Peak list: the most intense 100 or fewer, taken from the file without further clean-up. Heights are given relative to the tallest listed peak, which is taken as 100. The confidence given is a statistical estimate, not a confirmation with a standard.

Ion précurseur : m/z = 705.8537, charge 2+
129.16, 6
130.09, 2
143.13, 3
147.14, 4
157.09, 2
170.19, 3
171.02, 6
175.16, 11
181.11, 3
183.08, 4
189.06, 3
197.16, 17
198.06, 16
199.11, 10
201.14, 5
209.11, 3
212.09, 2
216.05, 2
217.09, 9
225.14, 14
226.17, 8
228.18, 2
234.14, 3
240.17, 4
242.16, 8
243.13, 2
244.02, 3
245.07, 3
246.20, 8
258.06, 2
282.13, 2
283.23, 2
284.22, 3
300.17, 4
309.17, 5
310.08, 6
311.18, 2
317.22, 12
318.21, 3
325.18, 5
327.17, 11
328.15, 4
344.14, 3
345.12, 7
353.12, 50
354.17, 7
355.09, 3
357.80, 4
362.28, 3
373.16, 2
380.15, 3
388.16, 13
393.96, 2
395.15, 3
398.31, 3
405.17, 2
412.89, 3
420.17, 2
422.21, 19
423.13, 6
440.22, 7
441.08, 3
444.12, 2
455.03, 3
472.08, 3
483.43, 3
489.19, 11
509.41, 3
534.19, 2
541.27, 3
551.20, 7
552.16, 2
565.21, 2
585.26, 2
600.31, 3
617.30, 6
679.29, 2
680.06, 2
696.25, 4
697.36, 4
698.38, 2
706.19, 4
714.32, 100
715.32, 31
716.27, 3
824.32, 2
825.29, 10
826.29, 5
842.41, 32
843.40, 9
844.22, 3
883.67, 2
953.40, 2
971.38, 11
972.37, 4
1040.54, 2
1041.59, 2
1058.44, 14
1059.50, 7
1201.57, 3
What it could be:
  (-17.03)-QLQSEQPQTAAAR (prob. 0.99)
Chemical formula: C58H95N19O22; Calculated mass: 1409.6899 Da; Share of listed intensity explained: 61%; Backbone bonds with an ion: 11 of 12; Order not shown by the fragments: Q1-L2
What each peak is: 157.09 -> y1-H2O | 175.16 -> y1 | 197.16 -> a2 | 225.14 -> b2 | 246.20 -> y2 | 317.22 -> y3 | 325.18 -> a3 | 353.12 -> b3 | 354.17 -> b3 13C | 388.16 -> y4 | 422.21 -> b4-H2O or y8 2+ | 440.22 -> b4 | 489.19 -> y5 | 541.27 -> a5 | 551.20 -> b5-H2O | 617.30 -> y6 | 679.29 -> b6-H2O | 714.32 -> y7 | 715.32 -> y7 13C | 825.29 -> y8-NH3 | 826.29 -> y8-NH3 13C | 842.41 -> y8 | 843.40 -> y8 13C | 953.40 -> y9-H2O | 971.38 -> y9 | 972.37 -> y9 13C | 1040.54 -> y10-H2O | 1058.44 -> y10 | 1059.50 -> y10 13C

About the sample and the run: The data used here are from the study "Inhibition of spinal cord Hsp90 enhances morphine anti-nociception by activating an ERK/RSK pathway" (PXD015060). Origin (species): Mus musculus. Sample details: material: spinal cord lysate; extract: SDS-PAGE gel slice, in-gel trypsin digest. Run on Orbitrap Fusion Lumos. The fragment scans are low resolution (about ±0.5 m/z).